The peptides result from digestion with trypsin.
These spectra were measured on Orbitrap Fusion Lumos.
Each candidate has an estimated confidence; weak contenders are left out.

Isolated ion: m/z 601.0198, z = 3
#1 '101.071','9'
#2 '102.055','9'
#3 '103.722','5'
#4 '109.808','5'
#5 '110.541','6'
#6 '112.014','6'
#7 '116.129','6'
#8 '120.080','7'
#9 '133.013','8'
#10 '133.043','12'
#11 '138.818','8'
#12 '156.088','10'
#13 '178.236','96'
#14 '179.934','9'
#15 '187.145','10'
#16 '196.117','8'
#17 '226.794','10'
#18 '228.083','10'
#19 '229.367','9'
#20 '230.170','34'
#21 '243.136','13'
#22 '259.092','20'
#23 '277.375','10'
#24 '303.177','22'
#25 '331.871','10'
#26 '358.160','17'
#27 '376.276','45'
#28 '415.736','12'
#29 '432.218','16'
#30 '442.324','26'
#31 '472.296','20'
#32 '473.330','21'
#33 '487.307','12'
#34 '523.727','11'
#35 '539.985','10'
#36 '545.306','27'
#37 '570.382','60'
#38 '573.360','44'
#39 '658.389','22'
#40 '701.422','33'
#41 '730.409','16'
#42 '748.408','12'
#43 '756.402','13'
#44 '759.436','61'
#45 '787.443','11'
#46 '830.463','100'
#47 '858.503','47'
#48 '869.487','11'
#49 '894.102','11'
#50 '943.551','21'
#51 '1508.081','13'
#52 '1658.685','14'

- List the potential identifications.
  (+229.16)-VLMQELVTLIEQR
Confidence in the match: 0.99
Also possible: -

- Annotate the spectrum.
  imm(Q) 101.071
imm(E) 102.055
intact tag 230.170
y2 303.177
y3 432.218
b2 442.324
y4 545.306
b3 573.360
y5 658.389
b4 701.422
y6 759.436
b5 830.463
y7 858.503
b6 943.551

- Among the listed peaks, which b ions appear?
  b2, b3, b4, b5 and b6.